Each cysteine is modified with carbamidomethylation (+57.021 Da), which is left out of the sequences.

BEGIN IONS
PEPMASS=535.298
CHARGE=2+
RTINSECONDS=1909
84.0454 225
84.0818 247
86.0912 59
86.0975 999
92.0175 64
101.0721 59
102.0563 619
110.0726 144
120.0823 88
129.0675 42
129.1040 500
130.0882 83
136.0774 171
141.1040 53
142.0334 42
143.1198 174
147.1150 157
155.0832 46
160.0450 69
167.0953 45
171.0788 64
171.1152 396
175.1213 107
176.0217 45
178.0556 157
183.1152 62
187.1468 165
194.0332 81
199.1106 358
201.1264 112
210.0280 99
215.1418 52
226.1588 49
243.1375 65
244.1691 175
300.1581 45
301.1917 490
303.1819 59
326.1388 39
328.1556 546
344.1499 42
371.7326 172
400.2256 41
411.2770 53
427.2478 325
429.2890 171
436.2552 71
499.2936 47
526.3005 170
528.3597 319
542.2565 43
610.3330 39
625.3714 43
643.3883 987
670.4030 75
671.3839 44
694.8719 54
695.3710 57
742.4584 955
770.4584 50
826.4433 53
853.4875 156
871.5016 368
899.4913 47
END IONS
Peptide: [Formyl]-GLEVDVKGPK (very likely)
Modifications: formylation on the N-terminus
Molecular formula: C47H80N12O16
Calculated mass: 1068.5815 Da
Bond coverage: 8 of 9
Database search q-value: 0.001
Protein's organism: Mus musculus
Measured neutral mass: 1068.581 Da
What each peak is:
imm(E-H2O): 84.0454
imm(K-NH3): 84.0818
imm(L/I): 86.0975
imm(E): 102.0563
y1-H2O: 129.1040
y1-NH3: 130.0882
y1: 147.1150
internal GP: 155.0832
a2: 171.1152
b2: 199.1106
internal LE-CO: 215.1418
y2-H2O: 226.1588
internal LE: 243.1375
y2: 244.1691
a3: 300.1581
y3: 301.1917
internal EVD-H2O: 326.1388
b3: 328.1556
internal EVD: 344.1499
y7^2+: 371.7326
internal DVKG: 400.2256
y4-H2O: 411.2770
y8-H2O^2+: 427.2478
y4: 429.2890
y8^2+: 436.2552
precursor-H2O^2+: 526.3005
y5: 528.3597
b5: 542.2565
y6-H2O: 625.3714
y6: 643.3883
y7: 742.4584
b8: 826.4433
y8-H2O: 853.4875
y8: 871.5016

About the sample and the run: Derived from Mus musculus. Conditions of this sample: material: keratinocytes; genotype: Cre-inducible TurboID-MAP3K1 transgenic. Cleavage enzyme: trypsin. The instrument was Orbitrap Eclipse, and the fragmentation method was HCD.